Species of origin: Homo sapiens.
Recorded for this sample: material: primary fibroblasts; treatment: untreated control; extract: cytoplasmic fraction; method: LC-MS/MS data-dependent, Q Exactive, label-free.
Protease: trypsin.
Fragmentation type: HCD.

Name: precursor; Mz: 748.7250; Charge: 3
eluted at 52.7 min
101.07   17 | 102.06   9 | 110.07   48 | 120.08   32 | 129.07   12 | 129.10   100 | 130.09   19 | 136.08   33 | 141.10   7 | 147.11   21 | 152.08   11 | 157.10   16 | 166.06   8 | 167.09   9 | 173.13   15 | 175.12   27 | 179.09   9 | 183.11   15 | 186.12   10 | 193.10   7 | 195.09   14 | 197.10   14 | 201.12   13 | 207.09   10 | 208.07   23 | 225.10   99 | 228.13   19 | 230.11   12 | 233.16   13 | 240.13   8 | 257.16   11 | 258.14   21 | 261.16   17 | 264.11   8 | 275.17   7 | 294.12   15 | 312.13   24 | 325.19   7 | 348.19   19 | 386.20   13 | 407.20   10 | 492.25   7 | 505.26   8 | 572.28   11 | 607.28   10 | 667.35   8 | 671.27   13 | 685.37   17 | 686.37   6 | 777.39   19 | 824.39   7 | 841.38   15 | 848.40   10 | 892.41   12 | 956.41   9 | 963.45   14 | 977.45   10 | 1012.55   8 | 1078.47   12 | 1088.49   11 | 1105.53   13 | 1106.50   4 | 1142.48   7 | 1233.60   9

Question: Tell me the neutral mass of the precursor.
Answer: 2243.153 Da, calculated as (m/z − 1.00728) × 3.

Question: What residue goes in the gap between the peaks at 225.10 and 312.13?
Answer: The spacing comes out at 87.03. That corresponds to serine (S), residue mass 87.03.

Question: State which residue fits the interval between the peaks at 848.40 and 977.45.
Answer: Taking the difference yields 129.05, in agreement with glutamate (E), residue mass 129.04.

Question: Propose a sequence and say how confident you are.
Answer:
#1 SHSIFLINVKQENTQTEQK | high

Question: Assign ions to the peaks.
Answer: 101.07 is imm(Q), 102.06 is imm(E), 110.07 is imm(H), 120.08 is imm(F), 129.10 is y(1)-H2O, 130.09 is y(1)-NH3, 147.11 is y(1), 173.13 is int. SI-CO, 183.11 is int. SI-H2O, 197.10 is a(2), 201.12 is int. SI, 207.09 is b(2)-H2O, 225.10 is b(2), 228.13 is int. IN, 230.11 is int. TQ, 233.16 is int. IF-CO, 257.16 is y(2)-H2O, 258.14 is y(2)-NH3, 261.16 is int. IF, 275.17 is y(2), 294.12 is b(3)-H2O, 312.13 is b(3), 348.19 is int. SIF, 386.20 is y(3)-H2O, 407.20 is b(4)-H2O, 505.26 is y(4), 572.28 is b(5), 667.35 is b(6)-H2O, 685.37 is b(6), 848.40 is y(7), 977.45 is y(8), 1088.49 is y(9)-NH3, 1233.60 is y(10)

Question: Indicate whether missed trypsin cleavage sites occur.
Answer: Yes: after K10 (1 in all).

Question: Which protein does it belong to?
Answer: Kinesin-1 heavy chain (KIF5B, P33176), residues 204 to 222.